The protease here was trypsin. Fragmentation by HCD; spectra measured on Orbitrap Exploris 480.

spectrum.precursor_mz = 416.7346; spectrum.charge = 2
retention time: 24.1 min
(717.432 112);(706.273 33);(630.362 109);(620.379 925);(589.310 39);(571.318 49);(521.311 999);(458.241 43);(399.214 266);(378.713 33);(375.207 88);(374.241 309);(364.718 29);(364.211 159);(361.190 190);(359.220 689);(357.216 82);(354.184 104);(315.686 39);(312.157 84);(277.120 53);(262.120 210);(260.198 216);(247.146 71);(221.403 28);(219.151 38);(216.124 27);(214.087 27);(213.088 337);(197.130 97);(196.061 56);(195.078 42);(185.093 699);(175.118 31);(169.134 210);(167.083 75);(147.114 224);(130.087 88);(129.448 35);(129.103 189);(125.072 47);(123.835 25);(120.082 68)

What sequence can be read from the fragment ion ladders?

Precursor record: m/z 416.7346 | charge 2+ | neutral mass 831.455 Da.

y series, C-terminal end first, starting from the mass of water plus a proton (19.018):
y1 147.114: +128.096 = K
y2 260.198: +113.084 = L/I
y3 374.241: +114.043 = N
y4 521.311: +147.070 = F
y5 620.379: +99.068 = V
y6 717.432: +97.053 = P
Final y -> MH+: 115.03 = D

From a start of one proton (1.007), the b ions read from the N-terminal end:
b2 213.088: +212.081 = a gap that could be D + P
b3 312.157: +99.069 = V

The matching peptide is DPVFNLK; 831.449 Da is its calculated mass. The ladders do not distinguish L from I.

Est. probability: 99%
Assignments: Imm-F 120.082, y1-H2O 129.103, y1-NH3 130.087, y1 147.114, int(PV-CO) 169.134, a2 185.093, b2-H2O 195.078, int(PV) 197.130, b2 213.088, int(VF-CO) 219.151, int(VF) 247.146, y2 260.198, int(FN) 262.120, b3 312.157, y3-NH3 357.216, y6^2 359.220, int(VFN) 361.190, y3 374.241, int(FNL) 375.207, int(PVFN) 458.241, y4 521.311, y5 620.379, y6 717.432